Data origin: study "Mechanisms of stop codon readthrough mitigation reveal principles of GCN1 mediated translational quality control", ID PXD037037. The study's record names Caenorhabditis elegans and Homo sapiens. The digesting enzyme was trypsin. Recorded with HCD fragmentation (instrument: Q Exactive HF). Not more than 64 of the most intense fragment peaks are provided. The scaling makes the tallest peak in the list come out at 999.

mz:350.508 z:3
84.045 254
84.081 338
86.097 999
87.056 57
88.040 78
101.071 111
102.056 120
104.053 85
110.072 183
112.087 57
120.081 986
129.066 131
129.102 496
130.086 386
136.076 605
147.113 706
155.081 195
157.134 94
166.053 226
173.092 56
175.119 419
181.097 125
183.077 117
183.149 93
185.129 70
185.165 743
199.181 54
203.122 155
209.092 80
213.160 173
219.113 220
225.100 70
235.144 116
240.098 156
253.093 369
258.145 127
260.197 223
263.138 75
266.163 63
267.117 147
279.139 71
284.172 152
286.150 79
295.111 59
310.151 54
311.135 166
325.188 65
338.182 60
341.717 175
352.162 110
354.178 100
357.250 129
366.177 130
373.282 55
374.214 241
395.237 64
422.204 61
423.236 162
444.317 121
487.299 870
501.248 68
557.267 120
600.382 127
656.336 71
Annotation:
- 147.113: y1 +K
- 284.172: y2 +H
- 557.267: y5 +TGD
- 279.139: y5^2
- 656.336: y6 +V
- 263.138: b2 +VY
- 129.102: y1-18
- 130.086: y1-17
- 266.163: y2-18
- 235.144: a2
- 258.145: internal VTG
- 84.081: immonium K-17
- 88.040: immonium D
- 104.053: immonium M
- 110.072: immonium H
- 136.076: immonium Y
Assignment: VYMVTGDHK [firm]
PTMs: none | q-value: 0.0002 | Neutral mass: 1048.502 Da | Order taken from the database: V1-Y2, T5-D7